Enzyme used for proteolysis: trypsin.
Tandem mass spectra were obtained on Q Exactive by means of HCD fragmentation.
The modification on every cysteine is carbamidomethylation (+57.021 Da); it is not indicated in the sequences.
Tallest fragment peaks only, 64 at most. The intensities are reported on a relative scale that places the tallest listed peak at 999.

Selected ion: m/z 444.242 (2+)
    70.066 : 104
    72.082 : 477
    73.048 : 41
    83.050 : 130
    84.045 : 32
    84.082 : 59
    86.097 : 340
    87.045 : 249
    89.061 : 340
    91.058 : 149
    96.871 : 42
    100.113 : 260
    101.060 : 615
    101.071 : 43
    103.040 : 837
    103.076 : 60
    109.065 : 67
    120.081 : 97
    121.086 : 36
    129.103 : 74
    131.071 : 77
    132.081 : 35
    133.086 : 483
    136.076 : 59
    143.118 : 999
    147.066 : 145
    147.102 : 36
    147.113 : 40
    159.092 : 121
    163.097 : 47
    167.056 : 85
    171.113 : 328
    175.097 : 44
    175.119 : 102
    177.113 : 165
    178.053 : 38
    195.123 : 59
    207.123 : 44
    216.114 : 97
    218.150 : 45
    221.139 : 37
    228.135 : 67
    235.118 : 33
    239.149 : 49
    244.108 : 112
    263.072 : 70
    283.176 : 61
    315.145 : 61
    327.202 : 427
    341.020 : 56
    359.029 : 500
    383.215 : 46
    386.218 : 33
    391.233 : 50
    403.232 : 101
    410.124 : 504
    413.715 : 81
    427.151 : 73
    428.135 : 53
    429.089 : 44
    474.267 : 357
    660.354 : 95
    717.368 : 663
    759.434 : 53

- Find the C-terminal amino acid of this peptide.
  That is arginine (R).

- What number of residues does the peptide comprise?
  Peptide length = 8 residues.

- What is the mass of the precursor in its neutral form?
  From (m/z − 1.00728) × 2 we get 886.469 Da.

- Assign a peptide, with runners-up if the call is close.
  AVGWAVER [0.98]

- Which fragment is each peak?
  y1 = 175.119, y3 = 403.232, y4 = 474.267, y5 = 660.354, y6 = 717.368, b2 = 171.113, b3 = 228.135, a2 = 143.118, int GWA = 315.145, imm V = 72.082, imm E-18 = 84.045, imm W = 159.092

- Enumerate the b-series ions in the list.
  b2 and b3.

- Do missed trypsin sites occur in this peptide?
  Count: 0.

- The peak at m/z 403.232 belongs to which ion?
  For m/z 403.232, the assignment is y3: the last 3 residues (VER), charge 1+.